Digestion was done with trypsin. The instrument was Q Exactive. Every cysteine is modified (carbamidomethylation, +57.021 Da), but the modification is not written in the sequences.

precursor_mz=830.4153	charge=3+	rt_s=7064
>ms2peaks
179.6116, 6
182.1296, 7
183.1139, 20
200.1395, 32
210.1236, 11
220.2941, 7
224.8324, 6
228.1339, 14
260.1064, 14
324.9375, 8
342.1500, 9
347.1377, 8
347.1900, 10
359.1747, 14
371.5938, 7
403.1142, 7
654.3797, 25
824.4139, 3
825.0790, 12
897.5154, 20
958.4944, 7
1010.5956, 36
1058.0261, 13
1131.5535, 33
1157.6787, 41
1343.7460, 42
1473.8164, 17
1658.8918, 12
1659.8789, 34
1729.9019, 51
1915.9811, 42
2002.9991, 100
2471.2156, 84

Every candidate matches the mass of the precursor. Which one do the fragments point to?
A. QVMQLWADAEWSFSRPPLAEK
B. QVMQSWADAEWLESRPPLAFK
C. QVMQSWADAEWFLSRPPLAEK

C fits best. How many b and y ions does each candidate match? 7 for A, 10 for B and 13 for C.

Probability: 99%
Annotation:
m/z 200.1395: a2
m/z 210.1236: b2-H2O
m/z 228.1339: b2
m/z 260.1064: int. MQ
m/z 342.1500: b3-NH3
m/z 347.1377: int. MQS
m/z 347.1900: y3
m/z 359.1747: b3
m/z 654.3797: y6
m/z 824.4139: prec-H2O+++
m/z 897.5154: y8
m/z 958.4944: y16++
m/z 1010.5956: y9
m/z 1131.5535: y19++
m/z 1157.6787: y10
m/z 1343.7460: y11
m/z 1729.9019: y15
m/z 1915.9811: y16
m/z 2002.9991: y17